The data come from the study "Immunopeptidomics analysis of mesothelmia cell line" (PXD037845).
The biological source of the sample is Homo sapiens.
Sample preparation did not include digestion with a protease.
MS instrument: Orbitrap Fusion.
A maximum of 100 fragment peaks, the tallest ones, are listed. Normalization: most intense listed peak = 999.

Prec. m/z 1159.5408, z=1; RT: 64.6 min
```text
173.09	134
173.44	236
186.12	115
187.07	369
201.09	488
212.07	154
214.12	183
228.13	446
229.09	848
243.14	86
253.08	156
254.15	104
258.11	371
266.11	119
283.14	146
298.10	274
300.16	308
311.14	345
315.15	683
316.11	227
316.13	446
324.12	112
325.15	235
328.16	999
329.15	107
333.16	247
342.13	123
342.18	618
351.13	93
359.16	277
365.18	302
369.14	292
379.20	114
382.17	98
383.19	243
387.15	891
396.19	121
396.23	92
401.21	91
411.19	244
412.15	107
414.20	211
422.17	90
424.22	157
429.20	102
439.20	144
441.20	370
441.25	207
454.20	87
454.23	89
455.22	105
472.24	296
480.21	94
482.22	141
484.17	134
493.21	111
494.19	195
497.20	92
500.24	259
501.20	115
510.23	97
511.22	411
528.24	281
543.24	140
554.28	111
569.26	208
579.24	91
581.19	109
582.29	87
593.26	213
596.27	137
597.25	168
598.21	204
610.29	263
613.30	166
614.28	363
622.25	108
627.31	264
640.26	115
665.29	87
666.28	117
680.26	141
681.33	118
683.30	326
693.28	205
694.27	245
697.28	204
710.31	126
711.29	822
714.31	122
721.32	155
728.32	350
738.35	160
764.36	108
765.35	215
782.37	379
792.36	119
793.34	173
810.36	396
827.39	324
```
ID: AEGEINNVQW
Match probability: 0.99
Mods: none | Monoisotopic mass: 1158.5306 Da | Share of listed intensity explained: 40%
Peak assignments: 328.16 is NNV internal; 387.15 is b4; 711.29 is b7-NH3; 315.15 is y2-H2O; 342.18 is INN internal; 201.09 is b2; 810.36 is b8-NH3; 258.11 is b3; 614.28 is b6; 728.32 is b7; 827.39 is b8; 300.16 is GEI internal; 472.24 is a5; 359.16 is a4; 298.10 is EGE-H2O internal; 500.24 is b5; 333.16 is y2; 316.11 is EGE internal; 414.20 is GEIN internal; 441.25 is INNV internal; 597.25 is b6-NH3; 596.27 is b6-H2O; 173.09 is a2; 710.31 is b7-H2O; 429.20 is EGEI internal